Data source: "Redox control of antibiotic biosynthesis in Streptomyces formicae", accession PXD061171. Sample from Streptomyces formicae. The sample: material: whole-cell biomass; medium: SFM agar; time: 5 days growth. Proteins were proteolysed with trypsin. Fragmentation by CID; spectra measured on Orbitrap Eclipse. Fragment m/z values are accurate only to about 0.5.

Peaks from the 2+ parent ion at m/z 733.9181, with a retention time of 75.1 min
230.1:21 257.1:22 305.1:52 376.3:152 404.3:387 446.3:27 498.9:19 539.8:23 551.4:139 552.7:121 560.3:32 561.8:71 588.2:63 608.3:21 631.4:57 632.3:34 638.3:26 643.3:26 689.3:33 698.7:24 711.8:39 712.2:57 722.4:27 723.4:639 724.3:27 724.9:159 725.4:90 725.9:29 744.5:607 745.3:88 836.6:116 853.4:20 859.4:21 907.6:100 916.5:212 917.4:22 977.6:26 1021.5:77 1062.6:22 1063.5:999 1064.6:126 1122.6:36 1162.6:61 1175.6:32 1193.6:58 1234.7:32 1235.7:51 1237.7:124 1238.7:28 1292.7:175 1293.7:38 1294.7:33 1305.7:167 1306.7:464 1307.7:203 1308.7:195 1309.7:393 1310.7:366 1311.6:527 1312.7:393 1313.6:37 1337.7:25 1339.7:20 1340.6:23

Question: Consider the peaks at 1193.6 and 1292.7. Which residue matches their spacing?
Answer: Here the gap is 99.1, a match for valine (V) with its residue mass of 99.1.

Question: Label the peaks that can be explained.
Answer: 257.1 (y2-NH3); 376.3 (a1); 404.3 (b1); 446.3 (y4); 551.4 (b2); 560.3 (y5); 608.3 (b3); 631.4 (y6); 723.4 (b4); 724.3 (b4+i); 724.9 (parent-H2O²⁺); 744.5 (y7); 745.3 (y7+i); 836.6 (b5); 859.4 (y8); 907.6 (b6); 916.5 (y9); 917.4 (y9+i); 1021.5 (b7); 1063.5 (y10); 1064.6 (y10+i); 1122.6 (b8); 1175.6 (b9-H2O); 1193.6 (b9); 1292.7 (b10); 1293.7 (b10+i)

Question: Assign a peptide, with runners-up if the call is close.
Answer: [TMTpro]-VFGDIANTAVR (0.99)

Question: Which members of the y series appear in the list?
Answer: y4, y5, y6, y7, y8, y9 and y10.